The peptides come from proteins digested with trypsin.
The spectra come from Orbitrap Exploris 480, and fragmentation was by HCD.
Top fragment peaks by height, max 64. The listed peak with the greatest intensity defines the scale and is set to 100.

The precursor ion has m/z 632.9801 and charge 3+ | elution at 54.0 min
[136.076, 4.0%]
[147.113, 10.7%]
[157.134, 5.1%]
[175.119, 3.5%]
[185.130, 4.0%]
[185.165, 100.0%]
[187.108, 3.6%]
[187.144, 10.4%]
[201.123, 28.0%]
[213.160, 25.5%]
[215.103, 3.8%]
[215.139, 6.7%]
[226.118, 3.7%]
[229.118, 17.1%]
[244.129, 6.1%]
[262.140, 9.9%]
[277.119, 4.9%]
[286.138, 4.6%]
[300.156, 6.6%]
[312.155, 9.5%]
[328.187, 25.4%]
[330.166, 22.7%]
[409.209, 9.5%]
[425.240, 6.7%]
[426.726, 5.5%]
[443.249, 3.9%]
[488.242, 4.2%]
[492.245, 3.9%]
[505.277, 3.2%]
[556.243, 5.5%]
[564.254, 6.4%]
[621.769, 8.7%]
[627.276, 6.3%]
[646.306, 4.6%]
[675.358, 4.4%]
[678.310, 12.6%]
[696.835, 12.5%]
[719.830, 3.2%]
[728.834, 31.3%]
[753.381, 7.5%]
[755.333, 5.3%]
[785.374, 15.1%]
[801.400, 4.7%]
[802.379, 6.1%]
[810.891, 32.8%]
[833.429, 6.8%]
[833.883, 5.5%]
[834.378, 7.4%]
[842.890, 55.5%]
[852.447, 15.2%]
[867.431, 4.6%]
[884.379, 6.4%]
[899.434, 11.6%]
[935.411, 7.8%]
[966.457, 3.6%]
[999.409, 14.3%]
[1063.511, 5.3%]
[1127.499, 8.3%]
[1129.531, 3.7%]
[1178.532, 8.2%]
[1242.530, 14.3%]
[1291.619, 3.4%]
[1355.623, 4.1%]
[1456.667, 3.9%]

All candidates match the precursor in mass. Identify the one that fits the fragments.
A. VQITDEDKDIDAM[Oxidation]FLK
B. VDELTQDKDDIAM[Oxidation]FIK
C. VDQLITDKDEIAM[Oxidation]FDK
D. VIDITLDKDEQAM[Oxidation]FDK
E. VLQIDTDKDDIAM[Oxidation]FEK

D, sequence VIDITLDKDEQAM[Oxidation]FDK.

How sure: 99%
Ion assignments: 147.113 [y1], 185.165 [a2], 187.144 [IT-CO internal], 201.123 [ID-CO internal], 213.160 [b2], 215.139 [IT internal], 229.118 [ID internal], 244.129 [y2-H2O], 262.140 [y2], 312.155 [DIT-H2O internal], 328.187 [b3], 330.166 [DIT internal], 409.209 [y3], 443.249 [IDIT internal], 492.245 [y4-CH4SO], 556.243 [y4], 564.254 [y9²⁺], 621.769 [y10²⁺], 627.276 [y5], 678.310 [y11²⁺], 696.835 [y12-CH4SO²⁺], 719.830 [y12-H2O²⁺], 728.834 [y12²⁺], 753.381 [y13-CH4SO²⁺], 755.333 [y6], 785.374 [y13²⁺], 810.891 [y14-CH4SO²⁺], 833.883 [y14-H2O²⁺], 834.378 [y14-NH3²⁺], 842.890 [y14²⁺], 867.431 [y15-CH4SO²⁺], 884.379 [y7], 899.434 [y15²⁺], 935.411 [y8-CH4SO], 999.409 [y8], 1063.511 [y9-CH4SO], 1127.499 [y9], 1178.532 [y10-CH4SO], 1242.530 [y10], 1291.619 [y11-CH4SO], 1355.623 [y11], 1456.667 [y12]